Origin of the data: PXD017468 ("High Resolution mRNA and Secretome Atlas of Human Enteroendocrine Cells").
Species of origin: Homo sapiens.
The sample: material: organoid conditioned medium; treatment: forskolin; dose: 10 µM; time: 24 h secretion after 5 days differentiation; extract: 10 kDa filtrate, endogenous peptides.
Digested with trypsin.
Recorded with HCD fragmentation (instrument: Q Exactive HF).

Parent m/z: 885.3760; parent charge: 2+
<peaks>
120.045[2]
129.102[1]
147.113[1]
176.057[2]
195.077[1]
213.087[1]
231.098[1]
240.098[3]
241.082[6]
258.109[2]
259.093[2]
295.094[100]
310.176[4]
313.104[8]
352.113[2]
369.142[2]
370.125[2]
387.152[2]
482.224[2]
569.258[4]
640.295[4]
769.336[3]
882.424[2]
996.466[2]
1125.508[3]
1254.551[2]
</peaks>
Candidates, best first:
1. EEEQEENLEASGDYK - confident
Modifications: none
Theoretical neutral mass: 1768.7275 Da
Intensity explained: 26%
Bonds covered: 11 of 14
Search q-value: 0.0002
Protein's organism: Homo sapiens
Peak labels: y1-18 129.102, y1 147.113, a2 231.098, b2-18 241.082, b2 259.093, y2 310.176, internal-EEQ-18 369.142, b3-18 370.125, internal-EEQ 387.152, y4 482.224, y5 569.258, y6 640.295, y7 769.336, y8 882.424, y9 996.466, y10 1125.508, y11 1254.551